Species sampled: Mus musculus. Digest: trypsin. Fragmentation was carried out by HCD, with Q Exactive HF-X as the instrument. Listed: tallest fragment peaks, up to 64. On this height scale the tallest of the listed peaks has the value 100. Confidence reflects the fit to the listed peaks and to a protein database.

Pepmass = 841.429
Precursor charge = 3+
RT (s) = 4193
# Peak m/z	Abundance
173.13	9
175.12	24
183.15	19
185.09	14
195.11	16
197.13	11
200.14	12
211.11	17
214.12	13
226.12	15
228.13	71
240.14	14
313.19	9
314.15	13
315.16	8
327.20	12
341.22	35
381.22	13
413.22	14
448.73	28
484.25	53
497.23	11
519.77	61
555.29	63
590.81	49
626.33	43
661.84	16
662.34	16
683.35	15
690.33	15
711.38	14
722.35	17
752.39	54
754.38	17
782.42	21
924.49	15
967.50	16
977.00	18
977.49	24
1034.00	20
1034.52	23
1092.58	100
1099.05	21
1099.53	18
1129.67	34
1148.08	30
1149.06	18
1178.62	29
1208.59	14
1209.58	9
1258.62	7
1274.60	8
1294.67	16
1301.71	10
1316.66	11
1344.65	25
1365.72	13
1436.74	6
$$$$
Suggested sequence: VQVENPERFSSAPCLLGSQVFSK 0.90
Mods: none; Calculated mass: 2521.2635 Da; Share of listed intensity explained: 29%; Cleavages seen: 8 of 22; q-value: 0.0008; Source protein: E3 ubiquitin-protein ligase TRIM35 (Trim35, Q8C006); Residues: 331-353; Taxon: Mus musculus; Precursor neutral mass: 2521.265 Da; Order not shown by the fragments: V1-Q2, P6-F9, S10-A12, P13-L16, G17-V20, F21-K23
Ion assignments: 381.22: y3; 752.39: y7; 1178.62: y11; 977.00: y18++; 1034.00: y19++; 1148.08: y21++; 228.13: b2; 327.20: b3; 1099.53: b9; 1344.65: b12; 211.11: b2-NH3; 200.14: a2; 1316.66: a12; 314.15: int PCL; 315.16: int SQV; 977.49: y18++ isotope